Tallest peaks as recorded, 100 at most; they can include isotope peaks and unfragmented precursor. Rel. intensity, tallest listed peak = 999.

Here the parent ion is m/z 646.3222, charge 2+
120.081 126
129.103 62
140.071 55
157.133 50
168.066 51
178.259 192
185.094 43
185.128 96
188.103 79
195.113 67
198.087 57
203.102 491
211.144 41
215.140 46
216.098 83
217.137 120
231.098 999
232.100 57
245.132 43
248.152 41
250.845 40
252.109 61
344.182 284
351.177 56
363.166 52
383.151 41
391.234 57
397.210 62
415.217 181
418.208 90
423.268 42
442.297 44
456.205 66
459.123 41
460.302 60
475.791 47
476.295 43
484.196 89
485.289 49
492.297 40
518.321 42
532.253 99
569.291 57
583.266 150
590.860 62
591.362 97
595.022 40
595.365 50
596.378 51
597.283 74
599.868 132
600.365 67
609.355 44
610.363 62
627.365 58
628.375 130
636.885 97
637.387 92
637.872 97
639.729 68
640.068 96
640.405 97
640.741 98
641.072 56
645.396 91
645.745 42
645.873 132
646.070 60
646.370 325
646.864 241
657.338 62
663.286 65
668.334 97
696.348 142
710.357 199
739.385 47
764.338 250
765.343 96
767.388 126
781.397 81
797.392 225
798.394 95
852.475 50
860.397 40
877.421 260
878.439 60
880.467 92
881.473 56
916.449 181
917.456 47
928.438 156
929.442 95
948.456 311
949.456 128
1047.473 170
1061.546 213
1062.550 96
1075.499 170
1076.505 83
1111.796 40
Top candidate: TELALTMNHVY
Assignment confidence: 0.99
Elemental formula: C57H90N14O18S; Calculated monoisotopic mass: 1290.6278 Da; Error: +1.6 ppm; Backbone bonds with an ion: 7 of 10; Protein match: Nck-associated protein 1-like (NCKAP1L, P55160); Protein positions: 684-694; Taxon: Homo sapiens; Stretches of unproven order: T1-E2, H9-Y11
Assignments:
| m/z | ion |
|---|---|
| 231.098 | b2 |
| 203.102 | a2 |
| 948.456 | y8 |
| 344.182 | b3 |
| 877.421 | y7 |
| 764.338 | y6 |
| 1061.546 | y9 |
| 415.217 | b4 |
| 949.456 | y8 iso1 |
| 532.253 | y4 |
| 765.343 | y6 iso1 |
| 1062.550 | y9 iso1 |
| 418.208 | y3 |
| 484.196 | TMNH internal |
| 663.286 | y5 |
| 397.210 | b4-H2O |
| 232.100 | b2 iso1 |
| 351.177 | NHV internal |
| 383.151 | MNH internal |
| 860.397 | y7-NH3 |

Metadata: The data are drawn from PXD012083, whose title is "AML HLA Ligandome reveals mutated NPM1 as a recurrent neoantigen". Origin (species): Homo sapiens. Digestion enzyme: none used. Ions fragmented via HCD.